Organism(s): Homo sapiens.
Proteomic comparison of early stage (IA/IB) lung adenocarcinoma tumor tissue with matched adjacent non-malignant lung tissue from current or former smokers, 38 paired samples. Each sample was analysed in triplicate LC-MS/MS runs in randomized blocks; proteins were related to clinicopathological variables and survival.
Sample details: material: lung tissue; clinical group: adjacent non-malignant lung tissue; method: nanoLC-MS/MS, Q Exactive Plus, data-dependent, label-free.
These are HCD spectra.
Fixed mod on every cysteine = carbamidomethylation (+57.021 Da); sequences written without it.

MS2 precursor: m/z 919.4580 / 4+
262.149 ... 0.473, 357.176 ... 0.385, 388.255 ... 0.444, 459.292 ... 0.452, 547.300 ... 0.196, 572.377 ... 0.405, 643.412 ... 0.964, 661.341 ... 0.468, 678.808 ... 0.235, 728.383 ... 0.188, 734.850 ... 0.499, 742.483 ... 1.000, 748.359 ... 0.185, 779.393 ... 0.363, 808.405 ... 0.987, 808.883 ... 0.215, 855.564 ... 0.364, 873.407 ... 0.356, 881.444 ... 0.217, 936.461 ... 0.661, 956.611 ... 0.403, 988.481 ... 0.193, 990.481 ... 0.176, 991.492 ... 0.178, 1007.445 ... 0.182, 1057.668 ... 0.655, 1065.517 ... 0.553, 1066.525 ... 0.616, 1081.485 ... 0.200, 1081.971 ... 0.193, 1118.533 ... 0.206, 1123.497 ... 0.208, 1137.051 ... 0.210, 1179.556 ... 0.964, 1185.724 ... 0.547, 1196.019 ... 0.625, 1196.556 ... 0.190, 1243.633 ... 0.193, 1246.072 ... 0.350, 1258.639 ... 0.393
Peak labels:
* 388.255 = y4
* 459.292 = y5
* 572.377 = y6
* 643.412 = y7
* 678.808 = b11 2+
* 742.483 = y8
* 808.883 = b13 2+
* 855.564 = y9
* 873.407 = b14 2+
* 956.611 = y10
* 1007.445 = b17-NH3 2+
* 1057.668 = y11
* 1081.485 = b18 2+
* 1123.497 = b19-NH3 2+
* 1185.724 = y12
* 1196.019 = b20 2+
Leading candidate: [Acetyl]-M[Oxidation]KPHDIFEANDLFENGNMTQVQTTLVALAGLAK
Posterior probability: 80%
Other candidates: [Acetyl]-MKPHDIFEANDLFENGNM[Oxidation]TQVQTTLVALAGLAK (confidence 10%)
Source protein: Calponin-3 (CNN3, Q15417); Residues: 98-130; Organism: Homo sapiens